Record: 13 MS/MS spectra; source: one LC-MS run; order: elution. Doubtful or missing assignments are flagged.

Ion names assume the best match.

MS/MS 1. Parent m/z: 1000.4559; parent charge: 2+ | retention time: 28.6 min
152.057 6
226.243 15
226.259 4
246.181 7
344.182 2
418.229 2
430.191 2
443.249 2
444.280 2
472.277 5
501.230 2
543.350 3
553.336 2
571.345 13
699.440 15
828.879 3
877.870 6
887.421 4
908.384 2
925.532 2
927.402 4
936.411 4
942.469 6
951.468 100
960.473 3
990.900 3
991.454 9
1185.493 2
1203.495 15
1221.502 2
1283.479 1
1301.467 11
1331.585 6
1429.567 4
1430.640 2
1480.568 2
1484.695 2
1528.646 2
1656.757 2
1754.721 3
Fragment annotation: [(246.181, "y2"), (344.182, "y3-17"), (418.229, "y4"), (443.249, "int. TEIV"), (444.280, "a4"), (472.277, "b4"), (543.350, "a5"), (553.336, "b5-18"), (571.345, "b5"), (699.440, "b6"), (828.879, "b15-98^2"), (877.870, "b15^2"), (887.421, "y16-98^2"), (908.384, "y8"), (925.532, "b8"), (927.402, "b16^2"), (936.411, "y16^2"), (951.468, "prec-98^2"), (991.454, "prec-18^2"), (1203.495, "y11-98"), (1301.467, "y11"), (1331.585, "y12-98"), (1429.567, "y12"), (1484.695, "b13-98"), (1528.646, "y13"), (1656.757, "b15-98"), (1754.721, "b15")]
Top hit: KTEIVKPES[Phospho]C[Carbamidomethyl]SNEGDVK [85%]; alternatively KTEIVKPESC[Carbamidomethyl]S[Phospho]NEGDVK [10%]
The doubt is over which residue is modified.
Chemical formula: C79H135N22O34PS; Error: +0.2 ppm; Backbone bonds with an ion: 9 of 16

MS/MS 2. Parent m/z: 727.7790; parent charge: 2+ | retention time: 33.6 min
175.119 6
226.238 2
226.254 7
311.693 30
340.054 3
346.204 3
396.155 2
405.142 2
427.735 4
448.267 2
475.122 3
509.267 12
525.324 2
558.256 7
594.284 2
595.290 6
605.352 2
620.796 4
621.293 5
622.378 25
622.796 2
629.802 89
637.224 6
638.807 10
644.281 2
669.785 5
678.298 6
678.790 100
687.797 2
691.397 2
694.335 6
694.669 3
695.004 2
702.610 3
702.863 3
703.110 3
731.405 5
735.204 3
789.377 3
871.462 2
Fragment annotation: [(175.119, "y1"), (311.693, "y5^2"), (340.054, "b3"), (346.204, "y6-98^2"), (405.142, "b4-98"), (427.735, "y7-98^2"), (448.267, "int. PPPR"), (509.267, "y8-98^2"), (525.324, "y4"), (558.256, "y8^2"), (595.290, "y10-98^2"), (605.352, "y5-17"), (622.378, "y5"), (644.281, "y10^2"), (678.790, "prec-98^2"), (691.397, "y6-98"), (735.204, "b6-98"), (789.377, "y6")]
Top hit: S[Phospho]GDYYS[Phospho]PPPRR [99%]
Chemical formula: C57H85N17O24P2; Error: +0.4 ppm; Backbone bonds with an ion: 6 of 10

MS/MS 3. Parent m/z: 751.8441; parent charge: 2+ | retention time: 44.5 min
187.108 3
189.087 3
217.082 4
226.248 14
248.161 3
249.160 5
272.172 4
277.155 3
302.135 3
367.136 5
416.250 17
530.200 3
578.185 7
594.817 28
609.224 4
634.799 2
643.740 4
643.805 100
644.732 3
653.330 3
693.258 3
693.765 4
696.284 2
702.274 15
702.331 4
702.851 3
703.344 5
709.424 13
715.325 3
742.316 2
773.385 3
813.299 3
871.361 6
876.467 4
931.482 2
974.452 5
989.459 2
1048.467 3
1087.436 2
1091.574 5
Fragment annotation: [(189.087, "a2"), (217.082, "b2"), (248.161, "y2"), (416.250, "y4"), (578.185, "b5"), (594.817, "y12-98^2"), (634.799, "y12-18^2"), (643.805, "y12^2"), (696.284, "b7-98"), (702.851, "prec-98^2"), (709.424, "y7"), (989.459, "b10-98"), (1087.436, "b10"), (1091.574, "y11-98")]
Top hit: SEPPS[Phospho]SEPPVPATK [45%]; alternatively SEPPSS[Phospho]EPPVPATK [40%]
The doubt is over which residue is modified.

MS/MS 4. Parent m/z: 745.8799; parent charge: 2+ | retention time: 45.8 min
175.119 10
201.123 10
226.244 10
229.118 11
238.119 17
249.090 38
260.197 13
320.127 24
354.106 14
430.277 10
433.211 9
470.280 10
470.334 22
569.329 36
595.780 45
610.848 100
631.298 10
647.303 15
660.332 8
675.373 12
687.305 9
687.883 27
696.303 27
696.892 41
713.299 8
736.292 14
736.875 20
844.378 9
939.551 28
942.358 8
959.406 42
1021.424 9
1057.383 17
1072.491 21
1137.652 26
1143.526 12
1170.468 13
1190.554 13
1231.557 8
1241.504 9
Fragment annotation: [(260.197, "y2"), (354.106, "b3"), (470.280, "y8^2"), (470.334, "y4"), (569.329, "y10^2"), (610.848, "y11-98^2"), (696.892, "prec-98^2"), (736.875, "prec-18^2"), (939.551, "y8"), (1021.424, "b9"), (1137.652, "y10"), (1231.557, "b11")]
Top hit: ATT[Phospho]PTPDKEPLLK [85%]
Chemical formula: C63H108N15O24P; Error: +1.6 ppm; Backbone bonds with an ion: 4 of 12

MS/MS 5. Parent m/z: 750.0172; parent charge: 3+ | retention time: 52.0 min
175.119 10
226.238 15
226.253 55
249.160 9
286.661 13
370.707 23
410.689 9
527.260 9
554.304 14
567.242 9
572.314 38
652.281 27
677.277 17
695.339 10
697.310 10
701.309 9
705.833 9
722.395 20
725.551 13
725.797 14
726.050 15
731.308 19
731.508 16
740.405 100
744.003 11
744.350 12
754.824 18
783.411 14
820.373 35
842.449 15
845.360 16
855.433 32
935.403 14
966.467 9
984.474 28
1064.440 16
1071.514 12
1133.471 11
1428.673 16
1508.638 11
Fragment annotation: [(175.119, "y1"), (286.661, "y5^2"), (370.707, "y7^2"), (527.260, "b12-98^2"), (554.304, "y5-18"), (567.242, "b12-18^2"), (572.314, "y5"), (677.277, "b6"), (697.310, "b14^2"), (705.833, "b15-98^2"), (722.395, "y7-18"), (740.405, "y7"), (754.824, "b15^2"), (845.360, "b8-18"), (855.433, "y8"), (966.467, "b11-98"), (984.474, "y9"), (1133.471, "b12-18"), (1508.638, "b15")]
Top hit: GRS[Phospho]PAQSVSGGSLEDPAPVNSR [60%]; alternatively GRSPAQSVS[Phospho]GGSLEDPAPVNSR [20%]
The doubt is over which residue is modified.

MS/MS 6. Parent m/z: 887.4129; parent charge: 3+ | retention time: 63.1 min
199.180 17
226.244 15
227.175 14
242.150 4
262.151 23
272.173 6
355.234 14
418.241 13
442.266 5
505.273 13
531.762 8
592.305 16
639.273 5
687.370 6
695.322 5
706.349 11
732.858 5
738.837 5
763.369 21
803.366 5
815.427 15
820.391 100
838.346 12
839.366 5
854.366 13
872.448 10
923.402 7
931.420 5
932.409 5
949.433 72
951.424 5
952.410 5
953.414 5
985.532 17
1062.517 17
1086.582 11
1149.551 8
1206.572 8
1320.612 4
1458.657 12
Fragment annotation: [(199.180, "a2"), (227.175, "b2"), (242.150, "int. LQ"), (262.151, "y2"), (355.234, "b3"), (418.241, "y4"), (442.266, "b4"), (505.273, "y5"), (531.762, "y11^2"), (592.305, "y6"), (687.370, "b7"), (695.322, "y16-98^2"), (706.349, "y7"), (738.837, "y17-98^2"), (763.369, "y8"), (803.366, "y9-17"), (815.427, "b8"), (820.391, "y9"), (838.346, "y18^2"), (872.448, "b9"), (923.402, "y20^2"), (931.420, "y10-18"), (932.409, "y10-17"), (949.433, "y10"), (985.532, "b10"), (1062.517, "y11"), (1086.582, "b11"), (1149.551, "y12"), (1206.572, "y13"), (1320.612, "y15")]
Top hit: ILQSSSAQGLTSS[Phospho]GGGSLEGGNSSGVSR [85%]; alternatively ILQSSSAQGLTS[Phospho]SGGGSLEGGNSSGVSR [10%]
The doubt is over which residue is modified.
Chemical formula: C102H175N34O47P; Error: +3.1 ppm; Backbone bonds with an ion: 20 of 27

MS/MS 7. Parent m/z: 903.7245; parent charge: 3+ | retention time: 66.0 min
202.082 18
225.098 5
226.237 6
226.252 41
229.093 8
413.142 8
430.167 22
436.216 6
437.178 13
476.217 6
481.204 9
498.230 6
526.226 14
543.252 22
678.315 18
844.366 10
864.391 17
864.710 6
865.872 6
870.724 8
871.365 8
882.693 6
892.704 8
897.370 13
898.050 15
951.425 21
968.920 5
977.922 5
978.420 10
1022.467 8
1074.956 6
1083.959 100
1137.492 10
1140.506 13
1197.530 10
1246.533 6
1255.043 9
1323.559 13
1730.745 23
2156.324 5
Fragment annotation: [(202.082, "b2"), (225.098, "int. SH"), (229.093, "int. NN"), (413.142, "b4-17"), (430.167, "b4"), (436.216, "y4"), (437.178, "int. PDSH"), (476.217, "y8^2"), (481.204, "b9-18^2"), (526.226, "b5-17"), (543.252, "b5"), (678.315, "y6"), (864.391, "y7"), (865.872, "y15^2"), (871.365, "b16-17^2"), (898.050, "prec-17^3"), (951.425, "y8"), (968.920, "y17-18^2"), (977.922, "y17^2"), (978.420, "y17^2+i"), (1022.467, "y9"), (1074.956, "y19-18^2"), (1083.959, "y19^2"), (1137.492, "y10"), (1140.506, "y20^2"), (1197.530, "y21^2"), (1323.559, "y12"), (1730.745, "y15")]
Top hit: SNNNLPDSHPFYGEDASWNQSSSR [99%]
Chemical formula: C114H161N35O43; Error: +1.1 ppm; Backbone bonds with an ion: 13 of 23

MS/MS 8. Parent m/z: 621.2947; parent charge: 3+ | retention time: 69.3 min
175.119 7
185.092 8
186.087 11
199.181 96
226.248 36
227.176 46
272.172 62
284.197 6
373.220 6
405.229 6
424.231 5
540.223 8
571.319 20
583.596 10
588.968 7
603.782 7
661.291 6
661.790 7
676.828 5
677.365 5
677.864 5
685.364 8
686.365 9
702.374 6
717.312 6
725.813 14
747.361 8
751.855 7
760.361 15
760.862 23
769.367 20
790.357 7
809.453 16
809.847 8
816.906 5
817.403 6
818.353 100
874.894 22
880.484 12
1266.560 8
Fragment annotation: [(175.119, "y1"), (186.087, "int. GQ"), (199.181, "a2"), (227.176, "b2"), (272.172, "y2"), (284.197, "b3"), (540.223, "y4"), (583.596, "y15^3"), (603.782, "y10^2"), (661.291, "y11^2"), (661.790, "y11^2+i"), (676.828, "y12-98^2"), (725.813, "y12^2"), (769.367, "y14-98^2"), (790.357, "y6"), (809.847, "y14-17^2"), (818.353, "y14^2"), (874.894, "y15^2")]
Top hit: ILGQEDLDSTHITS[Phospho]PR [90%]; alternatively ILGQEDLDSTHIT[Phospho]SPR [5%]
The doubt is over which residue is modified.
Chemical formula: C75H125N22O31P; Error: +0.2 ppm; Backbone bonds with an ion: 10 of 15

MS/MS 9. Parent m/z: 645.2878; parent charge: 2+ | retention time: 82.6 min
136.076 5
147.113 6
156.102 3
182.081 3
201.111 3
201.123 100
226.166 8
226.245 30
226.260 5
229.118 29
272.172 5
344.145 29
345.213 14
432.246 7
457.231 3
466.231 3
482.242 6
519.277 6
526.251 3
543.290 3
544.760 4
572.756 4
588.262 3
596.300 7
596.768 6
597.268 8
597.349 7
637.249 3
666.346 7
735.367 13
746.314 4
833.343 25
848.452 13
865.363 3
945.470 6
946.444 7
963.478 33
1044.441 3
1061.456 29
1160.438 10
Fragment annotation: [(147.113, "y1"), (201.123, "a2"), (229.118, "b2"), (344.145, "b3"), (345.213, "y3"), (432.246, "y4"), (457.231, "b4"), (482.242, "y9-98^2"), (519.277, "y5"), (526.251, "b5-98"), (596.300, "prec-98^2"), (666.346, "y6"), (735.367, "y7-98"), (833.343, "y7"), (848.452, "y8-98"), (963.478, "y9-98"), (1061.456, "y9")]
Top hit: DIDLS[Phospho]FSSPTK [98%]
Chemical formula: C53H85N12O23P; Error: +1.7 ppm; Backbone bonds with an ion: 8 of 10

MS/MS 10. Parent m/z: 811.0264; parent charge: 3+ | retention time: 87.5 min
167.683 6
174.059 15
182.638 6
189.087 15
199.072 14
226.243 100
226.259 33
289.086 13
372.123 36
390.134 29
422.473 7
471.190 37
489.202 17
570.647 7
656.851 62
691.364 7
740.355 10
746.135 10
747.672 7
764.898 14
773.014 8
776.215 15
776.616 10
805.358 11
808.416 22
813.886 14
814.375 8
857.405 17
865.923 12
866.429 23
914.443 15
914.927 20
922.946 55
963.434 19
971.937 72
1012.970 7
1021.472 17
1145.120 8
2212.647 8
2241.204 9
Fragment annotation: [(174.059, "b1"), (289.086, "b2"), (372.123, "b3-18"), (390.134, "b3"), (471.190, "b4-18"), (489.202, "b4"), (656.851, "y13^2"), (691.364, "y14-98^2"), (740.355, "y14^2"), (764.898, "y15-98^2"), (805.358, "prec-17^3"), (808.416, "y16-98^2"), (813.886, "y15^2"), (857.405, "y16^2"), (865.923, "y17-98^2"), (866.429, "y17-98^2+i"), (922.946, "y18-98^2"), (963.434, "y18-17^2"), (971.937, "y18^2"), (1021.472, "y19^2")]
Top hit: [Acetyl]-MDTVNDSFS[Phospho]PGSSRPSPATLSR [90%]
Chemical formula: C97H156N29O40PS; Error: +2.1 ppm; Backbone bonds with an ion: 8 of 21

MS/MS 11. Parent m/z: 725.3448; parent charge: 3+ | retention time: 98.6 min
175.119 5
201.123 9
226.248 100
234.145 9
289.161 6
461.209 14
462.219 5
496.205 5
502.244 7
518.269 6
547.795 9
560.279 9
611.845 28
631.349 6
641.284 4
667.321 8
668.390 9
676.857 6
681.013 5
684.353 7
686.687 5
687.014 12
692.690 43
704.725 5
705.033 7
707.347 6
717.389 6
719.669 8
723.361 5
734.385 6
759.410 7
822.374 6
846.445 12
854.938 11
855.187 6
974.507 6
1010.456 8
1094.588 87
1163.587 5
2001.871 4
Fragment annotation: [(175.119, "y1"), (496.205, "b5-98"), (502.244, "b9-98^2"), (518.269, "y4"), (631.349, "y5"), (692.690, "prec-98^3"), (719.669, "prec-17^3"), (723.361, "b13-98^2"), (734.385, "y12^2"), (759.410, "y6"), (846.445, "y7"), (974.507, "y8")]
Top hit: [Gln->pyro-Glu]-QTVS[Phospho]DIKHEVQSQLQQSR [70%]; alternatively [Gln->pyro-Glu]-QT[Phospho]VSDIKHEVQSQLQQSR [25%]
The doubt is over which residue is modified.
Likely also present: GILGYTEDDVVSTDFVGDNR [z=3] - y2 289.161, y4 461.209, y5 560.279, y6 707.347, y7 822.374, y9 1010.456

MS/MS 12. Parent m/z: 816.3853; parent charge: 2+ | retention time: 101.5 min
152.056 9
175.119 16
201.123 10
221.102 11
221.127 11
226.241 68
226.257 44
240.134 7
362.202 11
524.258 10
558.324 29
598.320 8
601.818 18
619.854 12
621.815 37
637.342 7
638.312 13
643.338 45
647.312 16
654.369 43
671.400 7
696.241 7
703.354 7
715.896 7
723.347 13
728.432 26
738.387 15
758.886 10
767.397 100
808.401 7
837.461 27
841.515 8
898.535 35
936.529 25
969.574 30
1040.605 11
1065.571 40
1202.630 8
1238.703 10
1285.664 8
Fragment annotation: [(175.119, "y1"), (201.123, "int. VT"), (221.127, "a2"), (524.258, "y3"), (601.818, "y9^2"), (637.342, "y4"), (643.338, "y10-98^2"), (696.241, "b5"), (738.387, "y5"), (767.397, "prec-98^2"), (837.461, "y6"), (936.529, "y7"), (1065.571, "y8"), (1202.630, "y9"), (1285.664, "y10-98")]
Top hit: TFT[Phospho]HEVVTLWYR [90%]; alternatively T[Phospho]FTHEVVTLWYR [10%]
The doubt is over which residue is modified.
Chemical formula: C74H107N18O22P; Error: +1.0 ppm; Backbone bonds with an ion: 8 of 11

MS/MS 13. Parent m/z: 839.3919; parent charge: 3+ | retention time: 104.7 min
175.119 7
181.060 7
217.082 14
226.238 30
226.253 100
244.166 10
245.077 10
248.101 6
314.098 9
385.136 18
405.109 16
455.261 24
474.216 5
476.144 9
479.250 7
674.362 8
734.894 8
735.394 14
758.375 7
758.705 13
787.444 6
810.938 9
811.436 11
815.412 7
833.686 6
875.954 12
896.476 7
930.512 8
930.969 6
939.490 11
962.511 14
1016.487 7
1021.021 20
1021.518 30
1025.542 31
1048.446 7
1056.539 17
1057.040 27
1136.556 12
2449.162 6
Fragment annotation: [(217.082, "a2"), (244.166, "y2"), (245.077, "b2"), (405.109, "b3"), (455.261, "y4"), (476.144, "b4"), (810.938, "y14^2"), (811.436, "y14^2+i"), (815.412, "y7"), (930.969, "y16-17^2"), (939.490, "y16^2"), (1021.021, "y17^2"), (1021.518, "y17^2+i"), (1025.542, "y9"), (1056.539, "y18^2"), (1057.040, "y18^2+i"), (1136.556, "y19^2")]
Top hit: DEC[Carbamidomethyl]AYQEMITHLPLC[Carbamidomethyl]SIPNPK [90%]
Chemical formula: C108H170N28O35S3; Error: -0.3 ppm; Backbone bonds with an ion: 9 of 20

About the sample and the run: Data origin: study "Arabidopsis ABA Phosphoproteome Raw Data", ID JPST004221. This one is from Arabidopsis thaliana. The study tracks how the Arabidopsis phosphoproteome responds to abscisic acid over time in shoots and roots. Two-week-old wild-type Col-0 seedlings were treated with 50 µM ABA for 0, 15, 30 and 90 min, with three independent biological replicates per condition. Phosphopeptides enriched by HAMMOC (hydroxy acid-modified metal oxide chromatography); label-free quantification by data-dependent acquisition on a Q Exactive. Conditions of this sample: strain: Col-0; genotype: wild type; material: root; treatment: abscisic acid (ABA); dose: 50 µM; time: 0 min; extract: phosphopeptide enrichment (HAMMOC). Protease used: trypsin. Instrument: Q Exactive (fragmentation by HCD).